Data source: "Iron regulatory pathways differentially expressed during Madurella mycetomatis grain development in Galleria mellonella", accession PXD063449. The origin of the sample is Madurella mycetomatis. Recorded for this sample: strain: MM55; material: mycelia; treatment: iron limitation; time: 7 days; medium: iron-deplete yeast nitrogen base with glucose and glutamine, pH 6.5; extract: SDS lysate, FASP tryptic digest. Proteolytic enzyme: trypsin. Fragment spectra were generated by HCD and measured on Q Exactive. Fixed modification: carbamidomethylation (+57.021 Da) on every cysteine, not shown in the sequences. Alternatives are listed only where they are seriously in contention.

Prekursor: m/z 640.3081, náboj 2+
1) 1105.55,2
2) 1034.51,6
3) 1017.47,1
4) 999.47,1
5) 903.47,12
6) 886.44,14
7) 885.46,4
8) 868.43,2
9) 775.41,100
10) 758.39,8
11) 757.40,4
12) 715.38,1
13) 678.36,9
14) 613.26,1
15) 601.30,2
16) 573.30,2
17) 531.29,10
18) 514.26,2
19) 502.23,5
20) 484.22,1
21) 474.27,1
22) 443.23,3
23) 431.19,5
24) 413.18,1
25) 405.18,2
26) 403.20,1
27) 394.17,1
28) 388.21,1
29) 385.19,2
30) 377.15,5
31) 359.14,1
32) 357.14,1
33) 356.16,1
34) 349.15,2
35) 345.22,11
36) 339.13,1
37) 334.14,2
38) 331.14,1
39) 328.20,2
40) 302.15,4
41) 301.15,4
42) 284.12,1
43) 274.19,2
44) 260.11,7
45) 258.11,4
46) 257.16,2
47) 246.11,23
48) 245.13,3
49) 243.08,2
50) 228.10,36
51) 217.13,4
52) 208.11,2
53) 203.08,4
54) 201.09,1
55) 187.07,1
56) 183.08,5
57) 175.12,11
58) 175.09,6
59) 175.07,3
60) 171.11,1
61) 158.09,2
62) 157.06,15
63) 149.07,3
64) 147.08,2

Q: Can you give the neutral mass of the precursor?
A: In daltons, 1278.602, from (m/z − 1.00728) × 2.

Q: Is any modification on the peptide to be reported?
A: The answer is no.

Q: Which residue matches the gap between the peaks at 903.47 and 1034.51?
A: Spacing 131.04 -> methionine (M), residue mass 131.04.

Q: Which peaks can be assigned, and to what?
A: y1 +R = 175.12, y2 +V = 274.19, y3 +A = 345.22, y4 +E = 474.27, y5 +G = 531.29, y6 +F = 678.36, y7 +P = 775.41, y7++ = 388.21, y8 +Q = 903.47, y9 +M = 1034.51, y10 +A = 1105.55, b2 +SS = 175.07, b3 +A = 246.11, b4 +M = 377.15, y1-NH3 = 158.09, y2-NH3 = 257.16, y3-NH3 = 328.20, y5-NH3 = 514.26, y7-H2O = 757.40, y7-NH3 = 758.39, y8-H2O = 885.46, y8-NH3 = 886.44, y8-H2O++ = 443.23, b2-H2O = 157.06, b3-H2O = 228.10, b4-H2O = 359.14, a2 = 147.08, a4 = 349.15, int. AV = 171.11, int. AM-CO = 175.09, int. EA-H2O = 183.08, int. GE = 187.07, int. EA = 201.09, int. AM = 203.08, int. PF-CO = 217.13, int. PF = 245.13, int. GEA = 258.11, int. MQ = 260.11, int. PFG = 302.15, int. AMQ = 331.14, int. FGE = 334.14, int. FGEA = 405.18, int. PFGE = 431.19, int. PFGEA = 502.23, int. PFGEAV = 601.30

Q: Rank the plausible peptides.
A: SSAMQPFGEAVR (99%)

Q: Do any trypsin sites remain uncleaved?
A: Count: 0.

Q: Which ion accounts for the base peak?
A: At m/z 775.41 the ion is y7, which denotes the last 7 residues (PFGEAVR), charge 1+.